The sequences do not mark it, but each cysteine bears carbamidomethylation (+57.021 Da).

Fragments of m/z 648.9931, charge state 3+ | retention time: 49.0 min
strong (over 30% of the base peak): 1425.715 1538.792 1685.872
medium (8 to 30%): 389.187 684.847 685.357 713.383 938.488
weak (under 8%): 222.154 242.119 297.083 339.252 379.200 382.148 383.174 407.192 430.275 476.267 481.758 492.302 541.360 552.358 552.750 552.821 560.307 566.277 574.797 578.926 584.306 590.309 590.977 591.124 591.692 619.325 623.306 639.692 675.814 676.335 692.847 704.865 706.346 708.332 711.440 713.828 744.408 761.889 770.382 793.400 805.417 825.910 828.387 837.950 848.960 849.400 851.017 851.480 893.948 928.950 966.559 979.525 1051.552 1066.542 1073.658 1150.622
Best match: ASTFIGNSTSIQEMFRR, confident
Modifications: none | Elemental formula: C83H133N25O27S | Share of listed intensity explained: 58% | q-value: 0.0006 | Specificity: one end was not made by the enzyme | Stretches of unproven order: A1-S2, N7-S8, I11-R17
Annotation: 979.525 = y(7), 1066.542 = y(8), 584.306 = y(9)++, 684.847 = y(11)++, 1425.715 = y(12), 1538.792 = y(13), 1685.872 = y(14), 893.948 = y(15)++, 407.192 = b(4), 849.400 = y(6)-NH3, 481.758 = y(7)-NH3++, 676.335 = y(11)-NH3++, 928.950 = y(16)-NH3++, 242.119 = b(3)-H2O, 389.187 = b(4)-H2O, 379.200 = a(4)

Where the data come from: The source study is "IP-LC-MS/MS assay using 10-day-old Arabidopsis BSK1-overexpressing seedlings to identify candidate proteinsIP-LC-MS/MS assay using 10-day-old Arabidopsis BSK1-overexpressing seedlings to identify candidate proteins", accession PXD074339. The sample was prepared from Arabidopsis thaliana. Sample conditions: material: seedlings; time: 10 days; extract: anti-GFP immunoprecipitation. Protease: trypsin. Acquired on timsTOF Pro with CID.